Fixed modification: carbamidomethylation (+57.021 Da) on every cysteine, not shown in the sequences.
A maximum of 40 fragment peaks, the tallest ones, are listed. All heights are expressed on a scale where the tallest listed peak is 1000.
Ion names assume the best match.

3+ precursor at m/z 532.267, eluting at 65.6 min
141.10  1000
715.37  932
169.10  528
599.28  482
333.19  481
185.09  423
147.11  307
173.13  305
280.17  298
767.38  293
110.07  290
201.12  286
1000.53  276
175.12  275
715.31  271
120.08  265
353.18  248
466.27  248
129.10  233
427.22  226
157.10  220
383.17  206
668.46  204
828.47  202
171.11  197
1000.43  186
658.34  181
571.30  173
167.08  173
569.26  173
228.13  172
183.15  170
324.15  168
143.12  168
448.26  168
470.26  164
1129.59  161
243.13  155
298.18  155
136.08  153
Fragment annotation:
m/z 141.10: a(2)
m/z 169.10: b(2)
m/z 333.19: y(2)
m/z 147.11: y(1)
m/z 280.17: internal-PSL-H2O
m/z 110.07: immonium H
m/z 353.18: b(4)
m/z 466.27: b(5)
m/z 129.10: y(1)-H2O
m/z 383.17: internal-GSTH
m/z 571.30: y(4)
m/z 448.26: b(5)-H2O
m/z 470.26: y(3)
m/z 298.18: internal-PSL
Best hit: PAPSLEGDLGSTHWK, probability 99%
Modified residues: none
Formula: C71H107N19O23
Calculated monoisotopic mass: 1593.7787 Da
Matched intensity: 40%
From protein: Synemin (SYNM, O15061)
Position in protein: 894-908

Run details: Sample organism: Homo sapiens. Sample details: clinical group: histologically normal; time: adult; material: colon; extract: SDS-PAGE gel protein fractionation; method: gel fractionation, LTQ Orbitrap Elite; fraction: 07. Fragmentation technique: HCD.